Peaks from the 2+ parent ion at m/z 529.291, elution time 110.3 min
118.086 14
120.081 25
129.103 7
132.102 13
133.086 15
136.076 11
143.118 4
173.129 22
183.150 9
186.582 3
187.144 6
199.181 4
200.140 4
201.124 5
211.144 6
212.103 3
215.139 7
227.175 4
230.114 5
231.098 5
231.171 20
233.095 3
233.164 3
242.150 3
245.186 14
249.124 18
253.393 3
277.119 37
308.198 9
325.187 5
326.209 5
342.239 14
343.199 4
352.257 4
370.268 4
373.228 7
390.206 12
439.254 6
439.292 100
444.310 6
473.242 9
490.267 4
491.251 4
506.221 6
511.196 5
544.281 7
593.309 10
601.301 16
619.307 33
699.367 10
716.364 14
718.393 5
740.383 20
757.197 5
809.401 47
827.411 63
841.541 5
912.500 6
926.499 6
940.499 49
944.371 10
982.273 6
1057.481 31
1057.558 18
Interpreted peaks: [(118.086, "y1"), (120.081, "immonium F"), (136.076, "immonium Y"), (231.171, "y2"), (373.228, "b3"), (593.309, "b5"), (740.383, "b6"), (809.401, "b7-H2O"), (827.411, "b7"), (912.500, "a8"), (940.499, "b8")]
Plausible peptides: {"KMLGYFSLV": "98%"}
Elemental formula: C51H80N10O12S; Theoretical neutral mass: 1056.5678 Da; Bond coverage: 5 of 8; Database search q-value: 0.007; Protein: Eukaryotic translation initiation factor 3 subunit L (EIF3L, Q9Y262); Residues: 267-275; Organism: Homo sapiens
Looks chimeric with: FEITQPPLL (2+, m/z 529.30): y1 132.102, y2 245.186, b2 277.119, y3 342.239, b3 390.206, y4 439.292, b4 491.251, b5 619.307, b6 716.364, b8 926.499

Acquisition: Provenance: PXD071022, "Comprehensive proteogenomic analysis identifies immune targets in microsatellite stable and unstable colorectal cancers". The sample under study is from Homo sapiens. Sample conditions: material: primary tumor tissue (colon); clinical group: colorectal adenocarcinoma; extract: HLA class I peptides (W6/32 immunoprecipitation). Enzyme: none (no digestion step). Analysis was carried out on Orbitrap Ascend.